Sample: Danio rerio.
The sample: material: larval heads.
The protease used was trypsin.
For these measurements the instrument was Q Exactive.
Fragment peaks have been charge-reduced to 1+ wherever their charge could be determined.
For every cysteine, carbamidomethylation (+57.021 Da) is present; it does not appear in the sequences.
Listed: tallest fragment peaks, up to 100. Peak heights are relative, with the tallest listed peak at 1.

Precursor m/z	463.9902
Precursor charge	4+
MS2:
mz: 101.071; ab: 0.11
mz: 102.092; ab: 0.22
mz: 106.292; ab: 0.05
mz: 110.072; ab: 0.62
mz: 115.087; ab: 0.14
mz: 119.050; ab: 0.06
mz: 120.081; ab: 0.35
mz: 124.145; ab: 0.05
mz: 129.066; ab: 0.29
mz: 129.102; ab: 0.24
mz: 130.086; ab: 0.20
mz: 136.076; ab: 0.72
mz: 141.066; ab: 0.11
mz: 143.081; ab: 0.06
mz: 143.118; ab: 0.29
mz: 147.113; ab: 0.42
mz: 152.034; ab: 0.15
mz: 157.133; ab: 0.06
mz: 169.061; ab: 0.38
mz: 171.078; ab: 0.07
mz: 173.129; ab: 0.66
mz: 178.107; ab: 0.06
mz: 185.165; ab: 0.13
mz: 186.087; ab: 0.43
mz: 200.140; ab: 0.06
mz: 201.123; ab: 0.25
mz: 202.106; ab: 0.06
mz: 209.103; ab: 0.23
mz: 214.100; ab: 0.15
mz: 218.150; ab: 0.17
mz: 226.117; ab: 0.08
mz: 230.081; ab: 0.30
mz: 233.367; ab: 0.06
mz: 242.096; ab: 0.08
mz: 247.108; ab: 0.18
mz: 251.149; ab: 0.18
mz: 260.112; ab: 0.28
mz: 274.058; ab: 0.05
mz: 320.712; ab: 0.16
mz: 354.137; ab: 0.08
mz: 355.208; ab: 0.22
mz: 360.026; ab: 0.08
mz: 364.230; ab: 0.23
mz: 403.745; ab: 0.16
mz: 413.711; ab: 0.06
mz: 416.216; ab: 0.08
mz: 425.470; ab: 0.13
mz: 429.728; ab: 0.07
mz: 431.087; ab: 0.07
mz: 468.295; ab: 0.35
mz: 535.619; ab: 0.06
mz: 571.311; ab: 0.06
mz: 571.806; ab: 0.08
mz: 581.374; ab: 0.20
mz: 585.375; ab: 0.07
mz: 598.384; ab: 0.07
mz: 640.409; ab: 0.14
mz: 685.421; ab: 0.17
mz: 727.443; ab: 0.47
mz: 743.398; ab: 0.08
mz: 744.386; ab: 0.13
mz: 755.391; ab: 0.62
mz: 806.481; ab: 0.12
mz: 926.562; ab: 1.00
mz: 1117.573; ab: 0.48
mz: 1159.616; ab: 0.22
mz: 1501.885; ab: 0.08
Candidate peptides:
1. GQYM(+15.99)VVHDTPQILHAK, 0.99
Calculated monoisotopic mass: 1851.9302 Da
Error: +0.8 ppm
Backbone bonds with an ion: 8 of 15
Species: Danio rerio
Stretches of unproven order: G1-Q2, Y3-V6, H7-T9, P10-Q11
Matched peaks: 101.071 imm Q, 110.072 imm H, 129.102 y1-H2O, 130.086 y1-NH3, 136.076 imm Y, 147.113 y1, 169.061 b2-NH3, 178.107 y3++, 186.087 b2, 200.140 y2-H2O, 201.123 y2-NH3, 218.150 y2, 354.137 internal HDT, 355.208 y3, 403.745 y7++, 468.295 y4, 571.311 y10-H2O++, 571.806 y10-NH3++, 581.374 y5, 744.386 y13-NH3++, 806.481 y7, 1159.616 y10